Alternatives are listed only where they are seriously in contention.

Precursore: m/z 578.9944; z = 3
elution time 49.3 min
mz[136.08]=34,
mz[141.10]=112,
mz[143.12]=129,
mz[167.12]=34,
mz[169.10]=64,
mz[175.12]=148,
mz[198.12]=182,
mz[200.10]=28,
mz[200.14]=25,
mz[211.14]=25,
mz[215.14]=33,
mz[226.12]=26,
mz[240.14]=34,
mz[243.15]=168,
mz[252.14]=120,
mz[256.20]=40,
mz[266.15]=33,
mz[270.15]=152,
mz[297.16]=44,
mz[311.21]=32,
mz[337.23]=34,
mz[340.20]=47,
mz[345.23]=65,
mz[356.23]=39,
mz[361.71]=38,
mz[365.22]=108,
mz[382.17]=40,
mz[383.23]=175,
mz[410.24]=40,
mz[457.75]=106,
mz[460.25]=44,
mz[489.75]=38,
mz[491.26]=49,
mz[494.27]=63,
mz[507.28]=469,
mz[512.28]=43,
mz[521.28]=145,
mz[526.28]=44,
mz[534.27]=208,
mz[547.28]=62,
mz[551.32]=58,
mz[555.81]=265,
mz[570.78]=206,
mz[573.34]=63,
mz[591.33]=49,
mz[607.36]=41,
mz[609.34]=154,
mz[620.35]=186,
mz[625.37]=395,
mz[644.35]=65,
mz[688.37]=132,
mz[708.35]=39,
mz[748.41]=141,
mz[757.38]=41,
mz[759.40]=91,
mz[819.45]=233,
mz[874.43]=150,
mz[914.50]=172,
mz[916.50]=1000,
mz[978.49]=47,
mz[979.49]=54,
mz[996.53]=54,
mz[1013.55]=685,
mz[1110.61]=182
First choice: [Carbamidomethyl]-GKPATLPPPAQVQAFR, 70%
Observed mass: 1733.961 Da
Interpreted peaks: y(1) 175.12 | y(4) 521.28 | y(5) 620.35 | y(6) 748.41 | y(7) 819.45 | y(8) 916.50 | y(9) 1013.55 | y(9)++ 507.28 | y(10) 1110.61 | y(10)++ 555.81 | b(2) 243.15 | b(3) 340.20 | b(5) 512.28 | b(6) 625.37 | b(7)++ 361.71 | b(8)++ 410.24 | y(9)-NH3 996.53 | b(2)-NH3 226.12 | b(5)-H2O 494.27 | b(6)-H2O 607.36 | int PA-CO 141.10 | int PA 169.10 | int AQ 200.10 | int LP 211.14 | int TL 215.14 | int PAT-H2O 252.14 | int PPA 266.15 | int PAT 270.15 | int PAQ 297.16 | int PATL 383.23 | int PPPAQ 491.26

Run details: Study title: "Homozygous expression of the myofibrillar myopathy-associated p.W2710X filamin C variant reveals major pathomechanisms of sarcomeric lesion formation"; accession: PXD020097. The sample analysed here came from Mus musculus. Recorded for this sample: material: soleus muscle fiber sarcoplasm, laser-microdissected; extract: tryptic digest. Digest: trypsin. Mass spectrometer used: Q Exactive.